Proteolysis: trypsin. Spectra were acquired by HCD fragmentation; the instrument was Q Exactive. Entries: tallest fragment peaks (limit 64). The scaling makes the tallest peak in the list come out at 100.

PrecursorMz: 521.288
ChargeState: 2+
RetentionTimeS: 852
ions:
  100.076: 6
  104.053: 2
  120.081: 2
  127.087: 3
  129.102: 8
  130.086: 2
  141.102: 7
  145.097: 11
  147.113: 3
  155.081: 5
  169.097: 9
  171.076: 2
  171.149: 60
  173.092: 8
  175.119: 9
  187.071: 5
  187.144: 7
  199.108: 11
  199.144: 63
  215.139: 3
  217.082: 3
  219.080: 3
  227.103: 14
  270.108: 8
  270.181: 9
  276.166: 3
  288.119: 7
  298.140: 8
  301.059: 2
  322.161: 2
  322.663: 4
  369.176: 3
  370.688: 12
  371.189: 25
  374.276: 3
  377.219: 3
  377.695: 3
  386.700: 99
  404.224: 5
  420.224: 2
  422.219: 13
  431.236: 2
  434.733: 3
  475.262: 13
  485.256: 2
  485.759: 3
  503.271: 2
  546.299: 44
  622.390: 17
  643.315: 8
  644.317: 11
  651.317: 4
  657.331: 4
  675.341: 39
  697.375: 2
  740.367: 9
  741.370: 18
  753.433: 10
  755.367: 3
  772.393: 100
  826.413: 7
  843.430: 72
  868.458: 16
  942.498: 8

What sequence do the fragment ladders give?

The neutral mass of the precursor (m/z 521.288, 2+) is 1040.561 Da.

The y-ion series, read from the C-terminus, with a start of 19.018 (water plus a proton):
y1 175.119: +156.101 = R
y2 276.166: +101.047 = T
y3 404.224: +128.058 = Q
y4 475.262: +71.038 = A
y5 546.299: +71.037 = A
y6 675.341: +129.042 = E
y7 772.393: +97.052 = P
y8 843.430: +71.037 = A
y9 942.498: +99.068 = V
From the last y ion to the intact peptide (MH+): 99.07 = V

Here is the b series, read from the N-terminus and starting from a proton (1.007):
b2 199.144: +198.137 = perhaps V + V
b3 270.181: +71.037 = A

The peptide in the match is VVAPEAAQTR, at 1040.561 Da by calculation.

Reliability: secure, 99%
Ions assigned: 141.10 [int(AP-CO)] | 169.10 [int(AP)] | 171.15 [a2] | 175.12 [y1] | 199.11 [int(PE-CO)] | 199.14 [b2] | 227.10 [int(PE)] | 270.18 [b3] | 276.17 [y2] | 298.14 [int(APE)] | 369.18 [int(APEA)] | 377.70 [y7-H2O 2+] | 386.70 [y7 2+] | 404.22 [y3] | 422.22 [y8 2+] | 475.26 [y4] | 546.30 [y5] | 657.33 [y6-H2O] | 675.34 [y6] | 755.37 [y7-NH3] | 772.39 [y7] | 843.43 [y8] | 942.50 [y9]